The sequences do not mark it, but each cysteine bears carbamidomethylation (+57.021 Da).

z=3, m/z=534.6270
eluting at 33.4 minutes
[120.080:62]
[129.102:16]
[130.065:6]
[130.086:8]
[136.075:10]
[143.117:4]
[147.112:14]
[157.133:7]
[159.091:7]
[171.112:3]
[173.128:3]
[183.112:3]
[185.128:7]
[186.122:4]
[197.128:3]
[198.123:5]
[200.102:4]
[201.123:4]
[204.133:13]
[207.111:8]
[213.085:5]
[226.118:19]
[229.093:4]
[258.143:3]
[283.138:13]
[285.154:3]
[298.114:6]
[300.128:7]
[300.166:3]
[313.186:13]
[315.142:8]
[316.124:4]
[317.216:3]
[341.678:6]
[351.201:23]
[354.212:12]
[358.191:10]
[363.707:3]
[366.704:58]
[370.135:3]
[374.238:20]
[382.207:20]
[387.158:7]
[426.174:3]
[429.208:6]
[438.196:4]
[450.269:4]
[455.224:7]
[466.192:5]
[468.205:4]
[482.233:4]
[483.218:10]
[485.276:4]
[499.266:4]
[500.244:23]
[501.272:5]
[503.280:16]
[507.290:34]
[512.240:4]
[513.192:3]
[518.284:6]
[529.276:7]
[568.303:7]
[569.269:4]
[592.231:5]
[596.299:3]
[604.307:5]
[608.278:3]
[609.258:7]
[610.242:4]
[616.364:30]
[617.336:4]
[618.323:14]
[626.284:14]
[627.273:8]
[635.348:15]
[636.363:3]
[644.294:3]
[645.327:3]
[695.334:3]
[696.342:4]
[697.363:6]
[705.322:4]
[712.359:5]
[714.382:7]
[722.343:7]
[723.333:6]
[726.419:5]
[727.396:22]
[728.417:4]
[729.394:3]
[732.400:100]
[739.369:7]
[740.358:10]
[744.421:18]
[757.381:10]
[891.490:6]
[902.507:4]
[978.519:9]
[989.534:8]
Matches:
* LSNNALSGLPQGVFGK 0.99
Monoisotopic mass: 1600.8573 Da
Bond coverage: 13 of 15
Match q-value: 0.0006
Taxon: Homo sapiens
Precursor neutral mass: 1600.859 Da
Annotated peaks: 120.080 (Imm-F) | 129.102 (y1-H2O) | 130.086 (y1-NH3) | 143.117 (int. GL-CO) | 147.112 (y1) | 157.133 (int. AL-CO) | 171.112 (int. GL) | 173.128 (a2) | 183.112 (b2-H2O) | 185.128 (int. AL) | 186.122 (y2-H2O) | 198.123 (int. PQ-CO) | 201.123 (b2) | 204.133 (y2) | 226.118 (int. PQ) | 229.093 (int. NN) | 258.143 (int. LSG) | 283.138 (int. PQG) | 285.154 (int. QGV) | 298.114 (int. SNN-H2O) | 300.128 (int. NNA) | 316.124 (int. SNN) | 351.201 (y3) | 358.191 (y7-NH3++) | 366.704 (y7++) | 382.207 (int. PQGV) | 387.158 (int. SNNA) | 429.208 (b4) | 450.269 (y4) | 482.233 (b5-H2O) | 483.218 (b5-NH3) | 500.244 (b5) | 507.290 (y5) | 529.276 (int. PQGVF) | 596.299 (b6-NH3) | 618.323 (y6-NH3) | 635.348 (y6) | 732.400 (y7) | 739.369 (b8-H2O) | 740.358 (b8-NH3) | 757.381 (b8) | 902.507 (y9) | 989.534 (y10)

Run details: Species: Homo sapiens. Digestion: trypsin. Mass spectrometer: Q Exactive HF. Fragmentation method: HCD.